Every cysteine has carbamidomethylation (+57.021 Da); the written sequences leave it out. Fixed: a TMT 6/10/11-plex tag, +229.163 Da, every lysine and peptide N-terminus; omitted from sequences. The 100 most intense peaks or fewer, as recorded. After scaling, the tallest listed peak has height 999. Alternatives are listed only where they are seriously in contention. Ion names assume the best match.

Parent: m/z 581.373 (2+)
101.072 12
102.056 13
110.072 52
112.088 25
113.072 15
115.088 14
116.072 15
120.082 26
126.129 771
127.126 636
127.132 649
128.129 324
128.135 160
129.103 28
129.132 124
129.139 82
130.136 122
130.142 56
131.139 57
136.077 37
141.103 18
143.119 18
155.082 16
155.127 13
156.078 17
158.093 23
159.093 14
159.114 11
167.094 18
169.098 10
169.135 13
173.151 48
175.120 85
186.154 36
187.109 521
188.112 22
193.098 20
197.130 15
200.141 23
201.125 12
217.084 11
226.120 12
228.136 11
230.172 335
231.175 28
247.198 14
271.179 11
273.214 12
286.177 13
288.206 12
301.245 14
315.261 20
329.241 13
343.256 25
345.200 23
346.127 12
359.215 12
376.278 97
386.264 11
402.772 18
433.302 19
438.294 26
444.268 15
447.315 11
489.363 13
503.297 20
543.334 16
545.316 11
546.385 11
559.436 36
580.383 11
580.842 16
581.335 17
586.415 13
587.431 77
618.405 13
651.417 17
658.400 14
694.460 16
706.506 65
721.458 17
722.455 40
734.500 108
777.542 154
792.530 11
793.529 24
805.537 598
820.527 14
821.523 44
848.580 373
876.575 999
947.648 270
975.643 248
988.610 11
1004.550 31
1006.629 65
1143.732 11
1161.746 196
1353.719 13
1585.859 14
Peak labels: [(187.109, "y2"), (286.177, "y3"), (587.431, "b1"), (734.500, "b2"), (805.537, "b3"), (876.575, "b4"), (975.643, "b5"), (169.098, "y2-H2O"), (559.436, "a1"), (706.506, "a2"), (777.542, "a3"), (848.580, "a4"), (947.648, "a5"), (1161.746, "p"), (169.135, "internal VP-CO"), (197.130, "internal VP"), (120.082, "immonium F"), (230.172, "cleaved tag"), (126.129, "reporter"), (127.126, "reporter"), (127.132, "reporter"), (128.129, "reporter"), (128.135, "reporter"), (129.132, "reporter"), (129.139, "reporter"), (130.136, "reporter"), (130.142, "reporter"), (131.139, "reporter"), (188.112, "y2 iso1"), (231.175, "cleaved tag iso1")]
Interpretation: KFAAVPA
Confidence in the match: 0.80
Neutral mass: 1160.731 Da

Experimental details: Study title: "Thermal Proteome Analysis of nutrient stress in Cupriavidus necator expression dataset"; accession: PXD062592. Species sampled: Cupriavidus necator H16. Conditions of this sample: strain: H16; material: cells. Protein cleavage by trypsin. Instrument for these spectra: Q Exactive. Multiply charged fragments may be listed at their singly charged m/z, since the data were charge-deconvoluted.